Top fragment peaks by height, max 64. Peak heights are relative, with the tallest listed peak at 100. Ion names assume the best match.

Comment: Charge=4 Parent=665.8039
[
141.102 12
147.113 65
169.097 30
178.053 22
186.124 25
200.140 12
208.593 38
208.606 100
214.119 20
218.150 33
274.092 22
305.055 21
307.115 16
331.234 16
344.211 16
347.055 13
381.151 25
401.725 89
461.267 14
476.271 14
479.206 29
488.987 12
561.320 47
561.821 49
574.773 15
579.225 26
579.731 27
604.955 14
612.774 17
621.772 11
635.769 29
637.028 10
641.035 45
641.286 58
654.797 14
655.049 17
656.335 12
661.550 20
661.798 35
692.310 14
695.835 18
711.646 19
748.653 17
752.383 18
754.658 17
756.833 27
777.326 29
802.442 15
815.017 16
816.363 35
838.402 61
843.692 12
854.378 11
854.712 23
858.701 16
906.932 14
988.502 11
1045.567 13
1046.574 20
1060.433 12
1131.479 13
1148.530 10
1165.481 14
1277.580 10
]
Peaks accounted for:
m/z 147.113: y1
m/z 218.150: y2
m/z 331.234: y3
m/z 344.211: y6^2
m/z 802.442: y7
m/z 401.725: y7^2
m/z 988.502: y9
m/z 1148.530: y10
m/z 574.773: y10^2
m/z 1277.580: y11
m/z 695.835: y12^2
m/z 752.383: y13^2
m/z 838.402: y15^2
m/z 906.932: y16^2
m/z 604.955: y16^3
m/z 711.646: y18^3
m/z 1131.479: y19^2
m/z 754.658: y19^3
m/z 816.363: y20^3
m/z 854.378: y21^3
m/z 641.035: y21^4
m/z 214.119: b2
m/z 579.225: b9^2
m/z 635.769: b10^2
m/z 692.310: b11^2
m/z 756.833: b12^2
m/z 1165.481: b19^2
m/z 777.326: b19^3
m/z 815.017: b20^3
m/z 200.140: y2-H2O
m/z 186.124: a2
m/z 661.550: p-NH3^4
m/z 579.731: b9^2 isotope
m/z 641.286: y21^4 isotope
m/z 661.798: p-NH3^4 isotope
m/z 854.712: y21^3 isotope
Sequence: VNK(+57.02)EC(+57.02)C(+57.02)HGDLLEC(+57.02)ADDRAELAK
How sure: 75%
Also possible: (+57.02)-VNKEC(+57.02)C(+57.02)HGDLLEC(+57.02)ADDRAELAK, probability 5%; VNKE(+57.02)C(+57.02)C(+57.02)HGDLLEC(+57.02)ADDRAELAK, probability 5%
Too few site-determining ions to place the modification firmly.
Protein's organism: Mus musculus

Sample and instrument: organism=Mus musculus. Experimental condition: material: cerebrospinal fluid. Proteins were proteolysed with trypsin. Spectra from Q Exactive HF, fragmentation method HCD.